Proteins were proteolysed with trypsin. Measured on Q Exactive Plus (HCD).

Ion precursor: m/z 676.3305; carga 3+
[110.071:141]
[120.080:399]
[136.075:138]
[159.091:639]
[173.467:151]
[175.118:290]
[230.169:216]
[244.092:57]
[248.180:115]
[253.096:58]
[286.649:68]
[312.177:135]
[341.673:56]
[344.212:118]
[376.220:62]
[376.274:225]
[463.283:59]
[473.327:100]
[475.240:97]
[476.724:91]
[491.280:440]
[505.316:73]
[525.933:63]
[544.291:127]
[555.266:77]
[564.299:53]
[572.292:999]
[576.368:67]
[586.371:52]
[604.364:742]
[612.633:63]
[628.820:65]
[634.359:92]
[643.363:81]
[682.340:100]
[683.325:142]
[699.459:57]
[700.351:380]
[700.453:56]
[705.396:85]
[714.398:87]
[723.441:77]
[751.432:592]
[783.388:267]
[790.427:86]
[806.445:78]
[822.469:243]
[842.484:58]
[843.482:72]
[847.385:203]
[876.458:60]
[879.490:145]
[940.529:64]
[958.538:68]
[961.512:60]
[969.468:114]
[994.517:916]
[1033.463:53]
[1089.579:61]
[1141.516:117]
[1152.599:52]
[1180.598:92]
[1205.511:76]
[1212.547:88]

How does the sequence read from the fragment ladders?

Taking the precursor at m/z 676.3305 with its charge of 3+, we get a neutral mass of 2025.970 Da.

y series, read from the C-terminus, starting from water plus a proton (19.018):
y1 175.118: +156.100 = R
y2 312.177: +137.059 = H
y3 475.240: +163.063 = Y
y4 572.292: +97.052 = P
y5 700.351: +128.059 = Q
y6 847.385: +147.034 = M(+15.99)
y7 1033.463: +186.078 = W
y9 1205.511: +172.048 = perhaps D + G (order unknown)
Subtracting the last y ion from MH+: 821.47 = a stretch of undetermined residues

b-ion series, N-terminus onward, starting at 1.007 (a proton):
b1 344.212: +343.205 = N with the terminal +229.16
b2 491.280: +147.068 = F
b3 604.364: +113.084 = L/I
b4 751.432: +147.068 = F
b5 822.469: +71.037 = A
b6 879.490: +57.021 = G
b7 994.517: +115.027 = D
b8 1180.598: +186.081 = W

The peptide comes out as [TMT6plex]-NFLFAGDWM[Oxidation]QPYHR, calculated mass 2025.972 Da. Note that the steps do not separate L from I.

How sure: 0.99
Peak assignments: 110.07 [imm H] | 120.08 [imm F] | 136.08 [imm Y] | 159.09 [imm W] | 175.12 [y1] | 230.17 [tag ion] | 244.09 [internal AGD] | 286.65 [y4²⁺] | 312.18 [y2] | 344.21 [b1] | 463.28 [a2] | 475.24 [y3] | 491.28 [b2] | 555.27 [y4-NH3] | 572.29 [y4] | 576.37 [a3] | 604.36 [b3] | 683.33 [y5-NH3] | 700.35 [y5] | 723.44 [a4] | 751.43 [b4] | 783.39 [y6-CH4SO] | 822.47 [b5] | 847.39 [y6] | 879.49 [b6] | 969.47 [y7-CH4SO] | 994.52 [b7] | 1033.46 [y7] | 1141.52 [y9-CH4SO] | 1152.60 [a8] | 1180.60 [b8] | 1205.51 [y9] | 1212.55 [y10-CH4SO]